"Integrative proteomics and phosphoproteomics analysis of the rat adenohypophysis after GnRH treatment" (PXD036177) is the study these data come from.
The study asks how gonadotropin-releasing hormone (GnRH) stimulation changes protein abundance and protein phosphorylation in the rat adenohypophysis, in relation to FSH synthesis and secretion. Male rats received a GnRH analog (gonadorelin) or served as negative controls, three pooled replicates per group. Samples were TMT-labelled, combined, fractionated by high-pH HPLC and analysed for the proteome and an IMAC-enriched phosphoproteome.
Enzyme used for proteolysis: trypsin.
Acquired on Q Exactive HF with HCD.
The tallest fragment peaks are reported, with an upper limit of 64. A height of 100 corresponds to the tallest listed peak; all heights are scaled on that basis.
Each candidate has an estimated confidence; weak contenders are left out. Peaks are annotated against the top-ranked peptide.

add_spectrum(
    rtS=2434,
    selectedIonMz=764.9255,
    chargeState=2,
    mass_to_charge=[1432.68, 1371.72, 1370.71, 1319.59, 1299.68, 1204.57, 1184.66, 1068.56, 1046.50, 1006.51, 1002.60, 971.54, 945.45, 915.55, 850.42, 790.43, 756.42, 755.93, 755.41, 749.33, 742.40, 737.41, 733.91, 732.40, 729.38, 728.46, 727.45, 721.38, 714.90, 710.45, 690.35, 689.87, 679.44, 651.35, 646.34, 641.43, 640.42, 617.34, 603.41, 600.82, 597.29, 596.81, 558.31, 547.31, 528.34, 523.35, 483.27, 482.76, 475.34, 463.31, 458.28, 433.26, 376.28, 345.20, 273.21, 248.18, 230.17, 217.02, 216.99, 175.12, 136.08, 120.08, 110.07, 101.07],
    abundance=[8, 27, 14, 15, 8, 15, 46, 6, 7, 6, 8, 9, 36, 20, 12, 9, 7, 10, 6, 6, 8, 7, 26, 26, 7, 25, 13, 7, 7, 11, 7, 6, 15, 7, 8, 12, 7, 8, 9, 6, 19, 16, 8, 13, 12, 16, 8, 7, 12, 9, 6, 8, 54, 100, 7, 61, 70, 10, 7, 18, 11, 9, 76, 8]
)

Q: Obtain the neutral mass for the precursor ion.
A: Taking the proton mass 1.00728 off the m/z and then multiplying by 2 gives 1527.836 Da.

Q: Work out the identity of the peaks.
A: immonium F = 120.08, immonium Y = 136.08, whole tag = 230.17, b1 = 345.20, y1 = 376.28, y2 = 523.35, b4 = 558.31, y4 = 679.44, b5 = 721.38, precursor-18^2 = 755.93, precursor-17^2 = 756.42, b6 = 850.42, y6 = 971.54, b8 = 1006.51, y9 = 1184.66

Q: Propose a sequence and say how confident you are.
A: [TMT6plex]-N[Deamidated]GGVYEGVFK[TMT6plex]
Confidence: very high, 99%

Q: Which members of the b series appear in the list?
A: b1, b4, b5, b6 and b8.

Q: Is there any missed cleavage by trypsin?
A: No, none.

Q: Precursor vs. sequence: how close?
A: Calculation gives m/z 764.9242, hence an error of +1.7 ppm.

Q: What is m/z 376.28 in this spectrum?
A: The peak at m/z 376.28 comes from y1, that is, the last residue (K), charge 1+.